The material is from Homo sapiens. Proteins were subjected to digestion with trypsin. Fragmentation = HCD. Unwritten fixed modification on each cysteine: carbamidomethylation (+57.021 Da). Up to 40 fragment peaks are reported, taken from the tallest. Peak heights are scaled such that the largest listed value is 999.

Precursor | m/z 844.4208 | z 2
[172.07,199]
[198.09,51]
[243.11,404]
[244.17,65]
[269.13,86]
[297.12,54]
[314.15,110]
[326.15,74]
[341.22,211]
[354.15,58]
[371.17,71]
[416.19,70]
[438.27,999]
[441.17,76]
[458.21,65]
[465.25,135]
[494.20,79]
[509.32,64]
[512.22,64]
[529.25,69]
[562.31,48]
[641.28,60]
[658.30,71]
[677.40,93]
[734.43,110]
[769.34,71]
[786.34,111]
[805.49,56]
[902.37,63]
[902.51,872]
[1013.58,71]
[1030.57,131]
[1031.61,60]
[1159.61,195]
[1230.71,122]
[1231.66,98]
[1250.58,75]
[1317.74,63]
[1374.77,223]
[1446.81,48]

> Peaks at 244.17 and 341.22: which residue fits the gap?
Spacing 97.05 -> proline (P), residue mass 97.05.

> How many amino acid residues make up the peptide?
Peptide length = 19 residues.

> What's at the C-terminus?
Residue: lysine (K).

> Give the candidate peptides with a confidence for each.
GNAAGSAEQPAGPAAPPPK [confident, 99%]

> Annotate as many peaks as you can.
m/z 172.07: b2
m/z 243.11: b3
m/z 244.17: y2
m/z 297.12: b4-NH3
m/z 314.15: b4
m/z 341.22: y3
m/z 354.15: b5-NH3
m/z 371.17: b5
m/z 438.27: y4
m/z 441.17: b6-NH3
m/z 465.25: internal PAGPAA
m/z 677.40: y7
m/z 734.43: y8
m/z 786.34: b9
m/z 902.51: y10
m/z 1030.57: y11
m/z 1159.61: y12
m/z 1250.58: b15

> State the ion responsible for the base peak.
At m/z 438.27 the ion is y4, which denotes the last 4 residues (PPPK), charge 1+.

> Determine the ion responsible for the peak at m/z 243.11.
The signal at m/z 243.11 is annotated b3: the first 3 residues (GNA), charge 1+.